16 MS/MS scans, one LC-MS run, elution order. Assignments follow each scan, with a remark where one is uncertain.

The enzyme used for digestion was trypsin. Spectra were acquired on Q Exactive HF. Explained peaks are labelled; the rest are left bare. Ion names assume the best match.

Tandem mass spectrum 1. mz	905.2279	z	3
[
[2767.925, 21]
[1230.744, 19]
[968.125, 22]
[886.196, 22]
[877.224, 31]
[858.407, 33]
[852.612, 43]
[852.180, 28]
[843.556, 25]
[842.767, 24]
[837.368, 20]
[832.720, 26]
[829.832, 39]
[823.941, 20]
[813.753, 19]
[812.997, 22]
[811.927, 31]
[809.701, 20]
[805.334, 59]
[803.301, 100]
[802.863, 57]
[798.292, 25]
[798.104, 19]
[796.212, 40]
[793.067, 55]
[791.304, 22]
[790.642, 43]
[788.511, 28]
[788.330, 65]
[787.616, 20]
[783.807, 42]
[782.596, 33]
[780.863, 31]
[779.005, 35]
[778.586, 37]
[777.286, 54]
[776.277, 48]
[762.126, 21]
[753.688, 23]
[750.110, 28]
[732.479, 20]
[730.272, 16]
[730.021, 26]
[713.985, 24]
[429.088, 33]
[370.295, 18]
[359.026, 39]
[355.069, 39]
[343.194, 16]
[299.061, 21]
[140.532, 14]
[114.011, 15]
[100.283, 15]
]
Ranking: not identified

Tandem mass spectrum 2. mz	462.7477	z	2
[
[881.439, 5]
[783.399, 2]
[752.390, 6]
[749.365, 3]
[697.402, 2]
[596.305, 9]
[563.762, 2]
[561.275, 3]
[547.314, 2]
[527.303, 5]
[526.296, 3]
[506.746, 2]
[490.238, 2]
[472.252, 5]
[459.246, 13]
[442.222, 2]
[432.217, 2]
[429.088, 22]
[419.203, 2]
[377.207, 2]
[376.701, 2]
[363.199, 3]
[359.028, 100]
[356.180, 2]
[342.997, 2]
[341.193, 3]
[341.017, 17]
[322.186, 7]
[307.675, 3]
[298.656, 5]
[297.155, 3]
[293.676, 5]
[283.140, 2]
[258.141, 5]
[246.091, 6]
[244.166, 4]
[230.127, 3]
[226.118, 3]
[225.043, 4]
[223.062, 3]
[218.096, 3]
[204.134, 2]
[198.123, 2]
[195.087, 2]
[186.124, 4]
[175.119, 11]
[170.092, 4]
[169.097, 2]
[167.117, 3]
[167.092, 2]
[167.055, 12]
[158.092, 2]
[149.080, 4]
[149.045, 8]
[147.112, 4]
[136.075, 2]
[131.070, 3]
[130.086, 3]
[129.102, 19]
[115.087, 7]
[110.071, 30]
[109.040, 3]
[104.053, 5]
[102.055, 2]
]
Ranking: unassigned

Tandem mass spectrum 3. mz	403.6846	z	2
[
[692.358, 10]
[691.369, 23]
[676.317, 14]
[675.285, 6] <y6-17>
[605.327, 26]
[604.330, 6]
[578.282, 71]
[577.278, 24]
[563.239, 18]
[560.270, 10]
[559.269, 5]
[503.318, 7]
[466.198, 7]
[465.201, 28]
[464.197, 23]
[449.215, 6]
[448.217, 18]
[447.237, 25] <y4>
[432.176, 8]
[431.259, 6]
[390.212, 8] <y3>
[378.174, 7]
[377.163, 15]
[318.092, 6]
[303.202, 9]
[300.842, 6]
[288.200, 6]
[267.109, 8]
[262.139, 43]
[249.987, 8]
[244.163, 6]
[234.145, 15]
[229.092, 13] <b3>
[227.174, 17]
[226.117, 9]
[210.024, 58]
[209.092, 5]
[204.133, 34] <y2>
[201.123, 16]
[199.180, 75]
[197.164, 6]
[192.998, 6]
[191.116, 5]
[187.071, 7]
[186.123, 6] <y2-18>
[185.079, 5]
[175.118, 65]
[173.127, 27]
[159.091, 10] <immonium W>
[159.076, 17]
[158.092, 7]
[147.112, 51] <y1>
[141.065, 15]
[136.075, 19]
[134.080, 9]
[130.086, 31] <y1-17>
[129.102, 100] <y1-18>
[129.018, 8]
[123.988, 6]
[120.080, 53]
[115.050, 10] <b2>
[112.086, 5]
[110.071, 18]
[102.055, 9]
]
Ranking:
* GGNMGWGK (prob. 90%)
Precursor error: +0.7 ppm | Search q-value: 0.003

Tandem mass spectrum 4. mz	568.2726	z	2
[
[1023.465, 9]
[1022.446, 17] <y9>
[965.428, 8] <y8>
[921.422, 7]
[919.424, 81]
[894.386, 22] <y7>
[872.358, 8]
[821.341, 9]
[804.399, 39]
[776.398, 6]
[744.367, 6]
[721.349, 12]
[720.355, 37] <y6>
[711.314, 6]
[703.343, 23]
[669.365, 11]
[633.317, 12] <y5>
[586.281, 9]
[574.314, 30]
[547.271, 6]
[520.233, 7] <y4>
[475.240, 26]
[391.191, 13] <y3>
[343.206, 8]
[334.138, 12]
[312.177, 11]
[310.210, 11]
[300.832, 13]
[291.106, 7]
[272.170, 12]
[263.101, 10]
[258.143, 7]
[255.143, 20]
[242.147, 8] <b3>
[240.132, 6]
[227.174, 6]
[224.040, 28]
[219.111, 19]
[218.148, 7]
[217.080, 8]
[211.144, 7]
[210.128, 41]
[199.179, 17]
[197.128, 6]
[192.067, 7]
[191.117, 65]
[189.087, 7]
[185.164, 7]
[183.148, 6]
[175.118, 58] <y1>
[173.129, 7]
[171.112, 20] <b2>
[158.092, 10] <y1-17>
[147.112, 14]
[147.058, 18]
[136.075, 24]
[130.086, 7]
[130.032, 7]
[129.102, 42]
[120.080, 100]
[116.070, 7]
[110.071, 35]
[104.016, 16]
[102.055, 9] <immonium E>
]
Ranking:
* LGAC[+71.0371]SLESER (prob. 90%)

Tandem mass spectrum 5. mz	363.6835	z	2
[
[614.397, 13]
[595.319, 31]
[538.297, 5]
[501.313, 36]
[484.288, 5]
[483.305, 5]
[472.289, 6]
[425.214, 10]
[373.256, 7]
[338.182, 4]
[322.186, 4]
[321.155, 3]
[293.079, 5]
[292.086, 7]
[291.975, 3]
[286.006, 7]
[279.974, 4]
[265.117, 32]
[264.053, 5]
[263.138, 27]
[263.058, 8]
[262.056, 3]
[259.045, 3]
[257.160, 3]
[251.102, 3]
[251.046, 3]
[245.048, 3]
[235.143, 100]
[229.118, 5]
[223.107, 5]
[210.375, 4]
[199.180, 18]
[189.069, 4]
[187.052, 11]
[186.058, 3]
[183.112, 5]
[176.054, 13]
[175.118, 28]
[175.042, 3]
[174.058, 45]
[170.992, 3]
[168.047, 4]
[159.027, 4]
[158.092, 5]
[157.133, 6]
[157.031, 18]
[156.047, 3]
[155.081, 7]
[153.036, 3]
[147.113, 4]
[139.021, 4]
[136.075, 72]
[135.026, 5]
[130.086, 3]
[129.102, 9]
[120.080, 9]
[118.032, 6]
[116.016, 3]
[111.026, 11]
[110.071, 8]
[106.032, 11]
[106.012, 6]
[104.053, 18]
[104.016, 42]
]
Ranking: no confident match

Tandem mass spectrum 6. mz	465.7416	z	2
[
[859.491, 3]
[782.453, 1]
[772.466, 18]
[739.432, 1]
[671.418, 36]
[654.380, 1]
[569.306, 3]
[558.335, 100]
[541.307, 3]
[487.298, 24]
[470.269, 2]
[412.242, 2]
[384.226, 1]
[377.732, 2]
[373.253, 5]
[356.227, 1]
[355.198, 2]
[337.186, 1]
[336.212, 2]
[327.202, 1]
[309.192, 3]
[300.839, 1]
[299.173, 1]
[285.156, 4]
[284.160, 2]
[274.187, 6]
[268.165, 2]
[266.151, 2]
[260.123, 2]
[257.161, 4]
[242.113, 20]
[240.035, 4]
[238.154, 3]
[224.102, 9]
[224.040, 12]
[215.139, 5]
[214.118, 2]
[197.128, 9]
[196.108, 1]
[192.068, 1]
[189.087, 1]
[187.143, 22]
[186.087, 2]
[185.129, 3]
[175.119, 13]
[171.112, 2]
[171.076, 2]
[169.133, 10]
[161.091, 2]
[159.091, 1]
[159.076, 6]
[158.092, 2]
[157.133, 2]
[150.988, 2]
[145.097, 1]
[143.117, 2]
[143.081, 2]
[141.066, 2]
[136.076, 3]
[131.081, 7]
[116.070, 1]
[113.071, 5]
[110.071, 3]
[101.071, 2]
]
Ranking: none found
Part of the spectrum fits: ASTIANVVR (2+), giving 159.076 [b2], 175.119 [y1], 260.123 [b3], 274.187 [y2], 373.253 [y3], 487.298 [y4], 558.335 [y5], 671.418 [y6], 772.466 [y7]

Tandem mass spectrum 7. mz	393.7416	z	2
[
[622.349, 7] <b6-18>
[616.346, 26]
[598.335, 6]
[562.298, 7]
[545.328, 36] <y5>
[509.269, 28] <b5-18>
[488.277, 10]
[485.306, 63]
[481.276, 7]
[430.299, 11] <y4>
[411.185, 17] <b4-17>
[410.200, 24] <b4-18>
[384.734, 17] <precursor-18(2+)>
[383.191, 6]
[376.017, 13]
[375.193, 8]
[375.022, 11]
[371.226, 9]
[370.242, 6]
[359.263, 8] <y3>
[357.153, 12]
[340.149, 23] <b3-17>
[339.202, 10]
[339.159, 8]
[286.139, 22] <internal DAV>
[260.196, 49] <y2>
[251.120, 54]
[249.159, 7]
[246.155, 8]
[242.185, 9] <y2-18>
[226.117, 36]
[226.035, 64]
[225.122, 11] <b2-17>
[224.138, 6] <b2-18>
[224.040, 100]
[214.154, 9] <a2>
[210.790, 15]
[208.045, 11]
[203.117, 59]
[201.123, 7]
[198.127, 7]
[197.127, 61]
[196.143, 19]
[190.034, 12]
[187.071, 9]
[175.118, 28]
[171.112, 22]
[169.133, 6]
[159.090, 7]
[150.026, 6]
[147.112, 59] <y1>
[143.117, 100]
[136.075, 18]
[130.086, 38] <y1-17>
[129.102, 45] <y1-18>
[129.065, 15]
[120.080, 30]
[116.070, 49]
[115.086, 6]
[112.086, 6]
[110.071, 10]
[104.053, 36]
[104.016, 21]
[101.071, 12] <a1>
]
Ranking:
* QIDAVLK (prob. 95%)
Precursor error: +5.0 ppm | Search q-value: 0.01

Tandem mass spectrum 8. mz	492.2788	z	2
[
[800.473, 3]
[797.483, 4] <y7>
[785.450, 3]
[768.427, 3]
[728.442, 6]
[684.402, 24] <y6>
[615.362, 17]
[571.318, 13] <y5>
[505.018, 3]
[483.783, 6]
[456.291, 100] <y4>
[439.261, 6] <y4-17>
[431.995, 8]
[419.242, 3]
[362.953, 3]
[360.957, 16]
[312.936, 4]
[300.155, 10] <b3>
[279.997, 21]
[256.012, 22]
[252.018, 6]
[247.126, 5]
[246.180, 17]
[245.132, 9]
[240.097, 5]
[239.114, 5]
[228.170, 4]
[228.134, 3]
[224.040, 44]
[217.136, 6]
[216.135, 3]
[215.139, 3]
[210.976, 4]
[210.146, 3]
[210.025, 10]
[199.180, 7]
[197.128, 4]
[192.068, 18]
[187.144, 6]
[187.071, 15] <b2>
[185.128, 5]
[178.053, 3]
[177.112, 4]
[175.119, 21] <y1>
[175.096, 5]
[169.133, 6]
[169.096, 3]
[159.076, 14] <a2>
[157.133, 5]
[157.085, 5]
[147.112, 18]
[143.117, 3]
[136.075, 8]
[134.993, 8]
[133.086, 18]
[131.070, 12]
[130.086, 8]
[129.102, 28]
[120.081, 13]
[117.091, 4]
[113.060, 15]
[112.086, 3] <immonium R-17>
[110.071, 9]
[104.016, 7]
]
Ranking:
* DAILDPAIR (prob. 90%)
Precursor error: -1.7 ppm | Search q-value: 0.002

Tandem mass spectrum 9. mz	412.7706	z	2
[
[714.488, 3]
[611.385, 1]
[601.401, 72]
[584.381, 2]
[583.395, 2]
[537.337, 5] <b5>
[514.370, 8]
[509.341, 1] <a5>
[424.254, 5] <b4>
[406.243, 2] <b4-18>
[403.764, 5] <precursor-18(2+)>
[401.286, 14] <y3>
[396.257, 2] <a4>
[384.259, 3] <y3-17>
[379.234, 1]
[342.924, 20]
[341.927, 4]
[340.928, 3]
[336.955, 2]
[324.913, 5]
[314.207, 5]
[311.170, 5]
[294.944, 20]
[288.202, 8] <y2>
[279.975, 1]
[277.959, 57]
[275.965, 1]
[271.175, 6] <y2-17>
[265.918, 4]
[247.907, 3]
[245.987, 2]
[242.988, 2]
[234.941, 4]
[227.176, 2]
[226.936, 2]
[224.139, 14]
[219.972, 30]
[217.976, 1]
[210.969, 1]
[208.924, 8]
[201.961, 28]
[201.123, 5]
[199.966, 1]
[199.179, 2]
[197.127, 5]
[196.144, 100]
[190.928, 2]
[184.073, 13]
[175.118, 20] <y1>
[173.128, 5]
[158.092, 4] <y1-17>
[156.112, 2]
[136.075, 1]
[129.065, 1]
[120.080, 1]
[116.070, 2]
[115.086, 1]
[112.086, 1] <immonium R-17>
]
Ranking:
* KPTPIIR (prob. 25%)

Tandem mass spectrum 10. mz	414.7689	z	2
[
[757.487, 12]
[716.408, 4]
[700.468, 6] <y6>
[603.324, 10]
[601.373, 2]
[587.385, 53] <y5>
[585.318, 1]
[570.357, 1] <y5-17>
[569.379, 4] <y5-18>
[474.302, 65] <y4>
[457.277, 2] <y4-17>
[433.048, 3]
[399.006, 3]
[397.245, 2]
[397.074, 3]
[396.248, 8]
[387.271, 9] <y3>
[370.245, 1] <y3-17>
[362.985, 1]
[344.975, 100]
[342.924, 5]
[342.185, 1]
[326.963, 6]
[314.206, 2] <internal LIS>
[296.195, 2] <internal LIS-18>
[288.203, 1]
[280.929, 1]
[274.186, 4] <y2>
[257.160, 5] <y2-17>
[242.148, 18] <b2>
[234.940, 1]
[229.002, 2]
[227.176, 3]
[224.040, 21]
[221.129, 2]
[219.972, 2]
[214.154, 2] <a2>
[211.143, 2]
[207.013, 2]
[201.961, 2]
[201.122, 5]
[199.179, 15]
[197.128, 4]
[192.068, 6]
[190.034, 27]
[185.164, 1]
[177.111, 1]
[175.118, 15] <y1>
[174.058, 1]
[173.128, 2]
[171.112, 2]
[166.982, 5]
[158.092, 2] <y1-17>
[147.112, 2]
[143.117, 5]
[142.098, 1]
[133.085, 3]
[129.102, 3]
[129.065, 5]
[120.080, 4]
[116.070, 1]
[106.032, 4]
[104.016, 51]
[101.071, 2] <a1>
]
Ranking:
* QLISIVR (prob. 98%)
Precursor error: +0.4 ppm | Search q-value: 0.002

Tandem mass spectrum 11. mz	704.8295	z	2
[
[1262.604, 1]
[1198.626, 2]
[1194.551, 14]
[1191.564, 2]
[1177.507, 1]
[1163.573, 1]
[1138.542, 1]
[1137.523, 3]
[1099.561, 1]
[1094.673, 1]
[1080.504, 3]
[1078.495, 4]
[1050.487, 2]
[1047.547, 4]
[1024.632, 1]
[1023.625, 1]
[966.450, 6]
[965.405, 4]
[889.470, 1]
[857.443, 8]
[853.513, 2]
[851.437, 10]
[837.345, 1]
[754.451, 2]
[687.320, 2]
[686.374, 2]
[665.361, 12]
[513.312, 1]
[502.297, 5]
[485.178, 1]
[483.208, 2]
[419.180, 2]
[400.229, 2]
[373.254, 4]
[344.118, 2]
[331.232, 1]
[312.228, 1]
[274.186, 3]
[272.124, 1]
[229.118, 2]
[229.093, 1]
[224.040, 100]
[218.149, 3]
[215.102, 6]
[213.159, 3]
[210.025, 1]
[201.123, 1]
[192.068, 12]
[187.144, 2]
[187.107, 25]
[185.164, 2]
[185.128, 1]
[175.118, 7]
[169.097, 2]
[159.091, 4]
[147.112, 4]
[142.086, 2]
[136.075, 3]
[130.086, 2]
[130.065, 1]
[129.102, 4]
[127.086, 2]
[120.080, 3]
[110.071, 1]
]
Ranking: none found

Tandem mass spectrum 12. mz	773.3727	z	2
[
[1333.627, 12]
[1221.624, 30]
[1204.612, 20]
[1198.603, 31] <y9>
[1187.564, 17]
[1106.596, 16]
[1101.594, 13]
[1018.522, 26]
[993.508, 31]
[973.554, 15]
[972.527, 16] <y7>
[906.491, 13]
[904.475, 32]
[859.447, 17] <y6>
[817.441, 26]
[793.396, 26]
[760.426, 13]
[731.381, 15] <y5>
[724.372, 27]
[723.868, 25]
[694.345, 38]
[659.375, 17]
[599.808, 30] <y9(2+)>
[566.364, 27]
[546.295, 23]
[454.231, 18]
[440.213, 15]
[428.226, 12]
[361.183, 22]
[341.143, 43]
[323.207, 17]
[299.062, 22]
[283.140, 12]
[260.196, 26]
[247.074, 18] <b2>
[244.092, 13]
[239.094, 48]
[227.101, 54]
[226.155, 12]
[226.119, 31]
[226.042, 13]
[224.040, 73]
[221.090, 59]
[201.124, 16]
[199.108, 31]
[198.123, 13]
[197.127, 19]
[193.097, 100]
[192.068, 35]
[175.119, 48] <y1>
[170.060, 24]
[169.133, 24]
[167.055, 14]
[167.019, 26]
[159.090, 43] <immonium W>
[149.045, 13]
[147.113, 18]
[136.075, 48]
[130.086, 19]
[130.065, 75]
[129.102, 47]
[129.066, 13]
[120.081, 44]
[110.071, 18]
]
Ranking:
* MDTPELQQWLER (prob. 85%)
Precursor error: +1.0 ppm | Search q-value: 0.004

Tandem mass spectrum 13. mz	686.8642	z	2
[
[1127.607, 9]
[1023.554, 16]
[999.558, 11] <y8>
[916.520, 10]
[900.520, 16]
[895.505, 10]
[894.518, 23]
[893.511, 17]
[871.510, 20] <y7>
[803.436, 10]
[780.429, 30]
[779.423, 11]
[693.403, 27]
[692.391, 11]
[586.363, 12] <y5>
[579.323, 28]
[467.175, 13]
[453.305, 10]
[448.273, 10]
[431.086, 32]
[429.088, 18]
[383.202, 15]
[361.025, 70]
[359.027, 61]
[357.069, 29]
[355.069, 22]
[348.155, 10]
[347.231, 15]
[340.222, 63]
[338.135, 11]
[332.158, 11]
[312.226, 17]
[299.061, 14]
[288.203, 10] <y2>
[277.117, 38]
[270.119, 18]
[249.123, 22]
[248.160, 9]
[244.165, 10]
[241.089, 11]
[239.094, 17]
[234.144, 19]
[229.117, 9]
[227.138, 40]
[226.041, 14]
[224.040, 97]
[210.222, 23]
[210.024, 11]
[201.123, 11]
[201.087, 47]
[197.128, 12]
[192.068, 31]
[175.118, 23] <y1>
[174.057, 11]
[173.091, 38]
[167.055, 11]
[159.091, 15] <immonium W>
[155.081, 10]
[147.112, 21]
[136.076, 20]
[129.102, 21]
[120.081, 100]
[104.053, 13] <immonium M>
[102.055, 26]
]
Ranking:
* MNGAQWVVQALR (prob. 50%)

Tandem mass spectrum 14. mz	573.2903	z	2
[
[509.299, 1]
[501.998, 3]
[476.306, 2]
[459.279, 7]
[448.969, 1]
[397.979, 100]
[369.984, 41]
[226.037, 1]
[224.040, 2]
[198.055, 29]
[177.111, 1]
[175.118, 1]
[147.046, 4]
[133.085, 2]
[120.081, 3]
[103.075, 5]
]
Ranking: no reliable match

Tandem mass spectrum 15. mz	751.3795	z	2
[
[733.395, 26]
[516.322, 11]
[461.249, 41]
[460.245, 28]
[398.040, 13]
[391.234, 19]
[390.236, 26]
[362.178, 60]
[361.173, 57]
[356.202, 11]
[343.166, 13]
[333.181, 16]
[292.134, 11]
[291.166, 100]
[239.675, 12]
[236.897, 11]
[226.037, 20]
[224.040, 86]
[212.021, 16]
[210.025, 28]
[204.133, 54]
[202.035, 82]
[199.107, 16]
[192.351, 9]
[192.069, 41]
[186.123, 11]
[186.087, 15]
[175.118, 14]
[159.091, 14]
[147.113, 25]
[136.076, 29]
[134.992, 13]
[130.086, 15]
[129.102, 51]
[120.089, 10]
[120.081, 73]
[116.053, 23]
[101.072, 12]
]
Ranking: none found

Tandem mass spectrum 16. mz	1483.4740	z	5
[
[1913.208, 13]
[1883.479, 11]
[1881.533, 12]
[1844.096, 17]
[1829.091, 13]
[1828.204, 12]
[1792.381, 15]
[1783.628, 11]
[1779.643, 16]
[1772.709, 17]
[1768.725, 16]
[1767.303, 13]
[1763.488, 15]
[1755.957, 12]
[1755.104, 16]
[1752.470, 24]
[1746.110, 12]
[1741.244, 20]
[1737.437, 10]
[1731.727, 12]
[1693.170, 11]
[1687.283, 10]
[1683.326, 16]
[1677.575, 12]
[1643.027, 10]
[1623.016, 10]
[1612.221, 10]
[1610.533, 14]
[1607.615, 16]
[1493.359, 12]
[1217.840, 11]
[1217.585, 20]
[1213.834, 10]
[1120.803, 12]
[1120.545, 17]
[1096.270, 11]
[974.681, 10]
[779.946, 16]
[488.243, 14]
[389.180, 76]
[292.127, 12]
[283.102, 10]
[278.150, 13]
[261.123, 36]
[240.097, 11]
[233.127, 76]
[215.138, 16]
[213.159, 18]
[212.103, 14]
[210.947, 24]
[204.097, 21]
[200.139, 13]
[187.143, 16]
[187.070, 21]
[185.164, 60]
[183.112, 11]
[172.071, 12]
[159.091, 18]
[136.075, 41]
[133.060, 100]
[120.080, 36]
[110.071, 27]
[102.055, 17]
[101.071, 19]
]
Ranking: unidentified